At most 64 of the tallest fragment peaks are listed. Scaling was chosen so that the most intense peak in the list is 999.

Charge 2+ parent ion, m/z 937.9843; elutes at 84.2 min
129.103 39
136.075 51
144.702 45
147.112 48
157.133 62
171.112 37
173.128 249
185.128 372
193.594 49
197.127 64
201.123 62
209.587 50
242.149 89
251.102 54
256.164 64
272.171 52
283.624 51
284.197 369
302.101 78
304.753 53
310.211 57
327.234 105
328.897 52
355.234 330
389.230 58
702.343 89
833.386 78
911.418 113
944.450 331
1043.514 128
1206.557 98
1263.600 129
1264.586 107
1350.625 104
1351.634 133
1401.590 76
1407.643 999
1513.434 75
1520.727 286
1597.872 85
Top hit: LAVAIGSGYVYQTTFER
Confidence in the match: 0.99
Lower-ranked matches: none in contention
PTMs: none | Calculated monoisotopic mass: 1873.9574 Da | Precursor mass error: -1.8 ppm | Intensity explained: 65% | Cleavages seen: 9 of 16 | From protein: Ketol-acid reductoisomerase, mitochondrial (ILV5, P06168) | Protein positions: 234-250 | Organism: Saccharomyces cerevisiae | Peptide ends: one end was not made by the enzyme
Fragment annotation: 136.075 is Imm-Y, 157.133 is a2, 171.112 is AV internal, 185.128 is b2, 242.149 is AVA internal, 284.197 is b3, 355.234 is b4, 944.450 is y7, 1043.514 is y8, 1206.557 is y9, 1263.600 is y10, 1350.625 is y11, 1351.634 is y11+i, 1407.643 is y12, 1520.727 is y13

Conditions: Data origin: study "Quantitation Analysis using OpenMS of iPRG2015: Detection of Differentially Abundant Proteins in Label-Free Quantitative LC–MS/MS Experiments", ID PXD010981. In terms of species, the sample is from Saccharomyces cerevisiae. Benchmark study testing how statistical analysis affects the detection of differentially abundant proteins in label-free LC-MS/MS. Four samples with a constant yeast tryptic digest background were spiked with six proteins at different known amounts, and each sample was analysed in three acquisitions. This project holds the OpenMS analysis exported to mzTab. Experimental condition: strain: S288c (ATCC 204508); material: tryptic digest of whole cells with spiked-in protein digests; spike-in mixture: sample 1. The enzyme used for digestion was trypsin. The measurements used Q Exactive as the mass spectrometer and HCD for fragmentation.